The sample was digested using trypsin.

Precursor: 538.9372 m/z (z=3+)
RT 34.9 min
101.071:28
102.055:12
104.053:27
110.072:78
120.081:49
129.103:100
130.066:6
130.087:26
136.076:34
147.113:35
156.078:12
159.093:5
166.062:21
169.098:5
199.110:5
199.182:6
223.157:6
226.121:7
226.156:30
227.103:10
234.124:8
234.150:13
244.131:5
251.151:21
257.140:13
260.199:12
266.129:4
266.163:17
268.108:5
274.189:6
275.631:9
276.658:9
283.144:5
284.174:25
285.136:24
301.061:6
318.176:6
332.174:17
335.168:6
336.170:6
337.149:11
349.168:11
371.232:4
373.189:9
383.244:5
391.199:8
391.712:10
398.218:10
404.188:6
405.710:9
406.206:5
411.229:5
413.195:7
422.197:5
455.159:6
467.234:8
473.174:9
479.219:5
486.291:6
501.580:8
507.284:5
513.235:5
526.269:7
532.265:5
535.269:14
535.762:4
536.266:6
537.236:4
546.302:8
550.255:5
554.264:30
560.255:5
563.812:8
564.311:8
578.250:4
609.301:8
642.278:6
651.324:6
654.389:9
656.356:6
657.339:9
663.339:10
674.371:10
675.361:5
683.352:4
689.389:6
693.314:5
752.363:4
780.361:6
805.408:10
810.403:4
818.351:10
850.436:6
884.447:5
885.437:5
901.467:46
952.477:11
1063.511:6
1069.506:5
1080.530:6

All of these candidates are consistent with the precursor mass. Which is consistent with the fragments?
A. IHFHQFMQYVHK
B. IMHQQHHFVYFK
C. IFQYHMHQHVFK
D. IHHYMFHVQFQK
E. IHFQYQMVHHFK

(A)
Matched ions (b and y): 17 for A, 1 for B, 5 for C, 2 for D and 5 for E.

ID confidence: 0.99
Ion assignments: 147.113 is y1 +K, 284.174 is y2 +H, 383.244 is y3 +V, 546.302 is y4 +Y, 674.371 is y5 +Q, 805.408 is y6 +M, 952.477 is y7 +F, 1080.530 is y8 +Q, 609.301 is y9 2+ +H, 251.151 is b2 +IH, 398.218 is b3 +F, 535.269 is b4 +H, 663.339 is b5 +Q, 332.174 is b5 2+, 810.403 is b6 +F, 405.710 is b6 2+, 1069.506 is b8 +MQ, 129.103 is y1-H2O, 130.087 is y1-NH3, 266.163 is y2-H2O, 657.339 is y5-NH3, 1063.511 is y8-NH3, 532.265 is y8-NH3 2+, 223.157 is a2, 507.284 is a4, 413.195 is FHQ internal, 422.197 is HFH internal, 550.255 is HFHQ internal, 101.071 is Imm-Q, 104.053 is Imm-M, 110.072 is Imm-H, 120.081 is Imm-F, 136.076 is Imm-Y
Likely also present: DKFYPEMDPKPDSNVEIK (4+, m/z 538.76): 244.131 is b2, 260.199 is y2, 391.199 is b3, 554.264 is b4, 689.389 is y6, 780.361 is b6, 901.467 is y8